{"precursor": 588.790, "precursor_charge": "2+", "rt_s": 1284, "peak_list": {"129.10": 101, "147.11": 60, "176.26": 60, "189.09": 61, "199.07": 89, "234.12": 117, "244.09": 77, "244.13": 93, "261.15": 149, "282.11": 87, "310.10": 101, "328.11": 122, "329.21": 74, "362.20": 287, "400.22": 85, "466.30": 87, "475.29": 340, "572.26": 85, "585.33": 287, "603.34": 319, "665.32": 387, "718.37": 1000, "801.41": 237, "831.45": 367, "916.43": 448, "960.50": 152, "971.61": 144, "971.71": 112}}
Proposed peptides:
1) ESELDQLTNK (high)
PTMs: none
Chemical formula: C48H81N13O21
Intensity explained: 63%
Cleavages seen: 8 of 9
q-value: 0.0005
From protein: WD40 and SMC domain-containing protein (SS50377_12942, V6LQX5)
Protein positions: 1068-1077
Stretches of unproven order: E1-S2
Peak labels: y(1) at 147.11 | y(2) at 261.15 | y(3) at 362.20 | y(4) at 475.29 | y(5) at 603.34 | y(6) at 718.37 | y(7) at 831.45 | y(8) at 960.50 | y(1)-H2O at 129.10 | y(2)-NH3 at 244.13 | y(5)-H2O at 585.33 | b(2)-H2O at 199.07 | b(3)-H2O at 328.11 | a(2) at 189.09 | int(DQ) at 244.09

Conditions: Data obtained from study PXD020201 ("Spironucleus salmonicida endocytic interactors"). The sample analysed here came from Spironucleus salmonicida. Native anti-HA co-immunoprecipitation from wild-type and HA-CHC transgenic S. salmonicida trophozoites without cross-linking; SDS-PAGE, Instant blue staining, in-gel trypsin digestion; label-free LC-MS/MS on Orbitrap Fusion Lumos; Scaffold spectral-count filtering. Protein digestion was performed with trypsin. Instrument = Orbitrap Fusion Lumos.